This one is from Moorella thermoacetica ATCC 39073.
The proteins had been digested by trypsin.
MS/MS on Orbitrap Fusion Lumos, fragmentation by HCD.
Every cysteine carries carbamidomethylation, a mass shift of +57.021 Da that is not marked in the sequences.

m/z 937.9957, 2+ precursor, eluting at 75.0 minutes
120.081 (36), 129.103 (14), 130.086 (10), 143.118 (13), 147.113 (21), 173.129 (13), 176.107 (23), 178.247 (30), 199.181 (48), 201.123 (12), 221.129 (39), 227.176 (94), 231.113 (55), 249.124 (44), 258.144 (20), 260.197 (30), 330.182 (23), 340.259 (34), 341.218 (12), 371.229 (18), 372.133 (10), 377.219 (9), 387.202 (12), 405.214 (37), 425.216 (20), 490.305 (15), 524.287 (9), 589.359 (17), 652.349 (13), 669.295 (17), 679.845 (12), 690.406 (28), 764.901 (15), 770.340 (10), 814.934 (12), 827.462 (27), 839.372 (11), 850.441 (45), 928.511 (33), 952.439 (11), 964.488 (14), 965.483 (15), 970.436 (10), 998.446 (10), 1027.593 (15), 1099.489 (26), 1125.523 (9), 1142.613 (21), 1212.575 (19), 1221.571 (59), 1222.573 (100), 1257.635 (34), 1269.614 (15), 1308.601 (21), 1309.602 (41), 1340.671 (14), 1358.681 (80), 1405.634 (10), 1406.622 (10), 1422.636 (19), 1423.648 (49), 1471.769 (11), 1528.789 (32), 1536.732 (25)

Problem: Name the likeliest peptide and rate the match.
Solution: LLILNSPCNPTGAVYSR (0.99)

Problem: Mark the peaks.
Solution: a2 199.18, b2 227.18, b3 340.26, internal-ILN 341.22, internal-PCN 372.13, y3 425.22, y4 524.29, y6 652.35, y8 850.44, y9 964.49, y9 iso1 965.48, y11 1221.57, y12 1308.60, y13-NH3 1405.63, y13 1422.64

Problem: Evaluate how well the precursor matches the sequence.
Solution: The m/z should be 937.9933 in theory, so the error is +2.6 ppm.

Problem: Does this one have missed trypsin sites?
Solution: Missed sites: 0.

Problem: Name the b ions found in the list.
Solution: b2 and b3.